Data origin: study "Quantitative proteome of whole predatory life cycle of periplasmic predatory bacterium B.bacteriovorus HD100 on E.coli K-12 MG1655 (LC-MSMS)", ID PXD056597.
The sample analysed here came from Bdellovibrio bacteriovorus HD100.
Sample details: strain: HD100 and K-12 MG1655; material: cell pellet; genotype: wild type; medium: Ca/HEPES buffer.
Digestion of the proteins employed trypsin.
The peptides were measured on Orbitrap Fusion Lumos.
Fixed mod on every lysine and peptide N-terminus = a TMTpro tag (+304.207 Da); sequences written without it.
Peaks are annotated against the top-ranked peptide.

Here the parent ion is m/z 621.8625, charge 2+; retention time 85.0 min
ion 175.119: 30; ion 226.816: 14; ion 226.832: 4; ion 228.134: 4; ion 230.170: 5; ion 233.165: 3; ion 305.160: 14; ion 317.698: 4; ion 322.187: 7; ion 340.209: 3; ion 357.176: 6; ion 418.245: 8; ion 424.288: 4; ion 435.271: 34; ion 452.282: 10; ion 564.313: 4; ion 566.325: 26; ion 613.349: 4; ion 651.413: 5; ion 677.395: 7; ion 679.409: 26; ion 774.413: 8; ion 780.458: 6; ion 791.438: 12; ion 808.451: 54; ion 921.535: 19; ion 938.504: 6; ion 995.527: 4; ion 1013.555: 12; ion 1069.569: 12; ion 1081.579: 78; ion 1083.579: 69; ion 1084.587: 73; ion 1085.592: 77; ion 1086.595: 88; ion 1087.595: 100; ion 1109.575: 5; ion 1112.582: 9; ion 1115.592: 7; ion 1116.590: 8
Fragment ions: y(1) 175.119, y(2) 322.187, y(3) 435.271, y(4) 564.313, y(5) 677.395, y(6) 791.438, b(1) 452.282, b(2) 566.325, b(3) 679.409, b(4) 808.451, b(5) 921.535, y(2)-NH3 305.160, y(3)-NH3 418.245, y(6)-NH3 774.413, a(1) 424.288, a(3) 651.413, a(4) 780.458, precursor-NH3++ 613.349, internal NLE 357.176
Proposed sequence: FNLELFR (99%)
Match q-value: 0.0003; Protein match: Isovaleryl-CoA dehydrogenase (Bd1201, Q6MNP2); Residues: 71-77; Species: Bdellovibrio bacteriovorus; Observed mass: 1241.710 Da; Stretches of unproven order: none